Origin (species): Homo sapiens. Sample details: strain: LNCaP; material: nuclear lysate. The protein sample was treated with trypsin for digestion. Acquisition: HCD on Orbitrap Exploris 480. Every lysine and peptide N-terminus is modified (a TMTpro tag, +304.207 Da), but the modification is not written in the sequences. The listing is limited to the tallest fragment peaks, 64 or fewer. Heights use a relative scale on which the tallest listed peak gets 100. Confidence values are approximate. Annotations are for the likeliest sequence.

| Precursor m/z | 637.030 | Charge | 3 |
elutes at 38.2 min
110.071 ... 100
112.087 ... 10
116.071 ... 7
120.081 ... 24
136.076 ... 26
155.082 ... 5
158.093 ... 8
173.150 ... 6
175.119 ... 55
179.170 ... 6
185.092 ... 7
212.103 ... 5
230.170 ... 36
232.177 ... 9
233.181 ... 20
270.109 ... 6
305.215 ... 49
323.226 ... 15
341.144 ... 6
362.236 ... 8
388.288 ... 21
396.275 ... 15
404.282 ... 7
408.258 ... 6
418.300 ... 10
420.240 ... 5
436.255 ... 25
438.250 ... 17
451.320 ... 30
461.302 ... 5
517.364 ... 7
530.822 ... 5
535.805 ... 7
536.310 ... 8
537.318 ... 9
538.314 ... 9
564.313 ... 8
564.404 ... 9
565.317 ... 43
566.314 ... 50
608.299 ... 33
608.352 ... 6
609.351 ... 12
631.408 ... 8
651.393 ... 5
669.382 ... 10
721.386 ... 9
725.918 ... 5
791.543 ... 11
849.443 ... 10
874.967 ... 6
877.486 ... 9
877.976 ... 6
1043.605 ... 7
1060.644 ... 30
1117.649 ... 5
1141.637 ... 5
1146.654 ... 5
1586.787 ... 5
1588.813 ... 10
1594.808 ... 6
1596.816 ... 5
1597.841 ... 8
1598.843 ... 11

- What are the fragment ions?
  175.119 (y1 +R), 791.543 (y4 +ALK), 396.275 (y4(2+)), 1060.644 (y7 +PGN[Deamidated]), 530.822 (y7(2+)), 651.393 (y9(2+) +LQ), 362.236 (b1 +G), 608.299 (b3 +MD), 721.386 (b4 +L), 849.443 (b5 +Q), 158.093 (y1-NH3), 1043.605 (y7-NH3), 270.109 (int. PGN[Deamidated]), 341.144 (int. PGN[Deamidated]A), 112.087 (immonium R-NH3), 305.215 (cleaved tag)

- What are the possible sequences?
  GMDLQPGN[Deamidated]ALKR (very high)

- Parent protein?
  Leucine-rich repeat-containing protein 47 (LRRC47, Q8N1G4), residues 343 to 354.

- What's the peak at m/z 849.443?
  m/z 849.443 is assigned as b5, that is, the first 5 residues (GMDLQ), charge 1+.